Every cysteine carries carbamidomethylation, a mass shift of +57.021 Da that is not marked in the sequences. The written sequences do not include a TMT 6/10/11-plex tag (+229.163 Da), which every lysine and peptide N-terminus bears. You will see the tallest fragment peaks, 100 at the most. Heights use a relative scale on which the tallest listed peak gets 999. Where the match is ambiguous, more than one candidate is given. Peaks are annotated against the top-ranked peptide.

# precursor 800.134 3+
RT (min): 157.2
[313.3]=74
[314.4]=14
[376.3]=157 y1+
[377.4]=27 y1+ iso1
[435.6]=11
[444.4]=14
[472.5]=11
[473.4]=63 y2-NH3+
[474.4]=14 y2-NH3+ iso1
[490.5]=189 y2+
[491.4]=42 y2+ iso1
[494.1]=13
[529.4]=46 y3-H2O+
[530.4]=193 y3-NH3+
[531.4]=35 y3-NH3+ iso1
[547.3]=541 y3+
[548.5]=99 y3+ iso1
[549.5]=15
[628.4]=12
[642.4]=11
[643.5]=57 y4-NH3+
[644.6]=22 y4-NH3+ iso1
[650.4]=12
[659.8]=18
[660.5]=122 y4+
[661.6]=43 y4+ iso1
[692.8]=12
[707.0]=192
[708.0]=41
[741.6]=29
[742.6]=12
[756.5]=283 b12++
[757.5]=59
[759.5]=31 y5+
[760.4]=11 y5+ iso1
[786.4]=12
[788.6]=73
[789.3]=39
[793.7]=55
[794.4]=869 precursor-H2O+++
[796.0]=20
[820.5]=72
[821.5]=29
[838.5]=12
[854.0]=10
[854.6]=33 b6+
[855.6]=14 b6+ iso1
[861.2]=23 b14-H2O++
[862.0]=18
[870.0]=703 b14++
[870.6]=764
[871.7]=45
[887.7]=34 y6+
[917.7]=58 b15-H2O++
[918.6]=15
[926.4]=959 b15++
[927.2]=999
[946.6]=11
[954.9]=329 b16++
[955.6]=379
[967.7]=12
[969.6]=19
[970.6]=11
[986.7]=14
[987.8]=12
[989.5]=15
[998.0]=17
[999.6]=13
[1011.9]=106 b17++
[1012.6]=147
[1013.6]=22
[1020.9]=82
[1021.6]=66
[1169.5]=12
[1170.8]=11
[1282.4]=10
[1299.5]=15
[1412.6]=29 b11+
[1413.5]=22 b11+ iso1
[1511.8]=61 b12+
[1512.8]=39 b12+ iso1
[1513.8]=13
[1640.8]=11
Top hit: AVDLLLDSDQIVQVLGNK (very strong)
Calculated monoisotopic mass: 2397.3885 Da
Explained intensity: 59%
Bond coverage: 8 of 17
Protein match: Peroxiredoxin-5 (PRDX5, G0T336)
Protein positions: 135-152
Precursor neutral mass: 2397.380 Da
Stretches of unproven order: A1-L6, D7-I11

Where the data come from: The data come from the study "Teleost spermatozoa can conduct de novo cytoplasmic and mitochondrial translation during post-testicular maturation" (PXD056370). Derived from Sparus aurata. Enzyme: trypsin. MS/MS fragmentation: CID. MS2 resolution: low (0.5 m/z tolerance).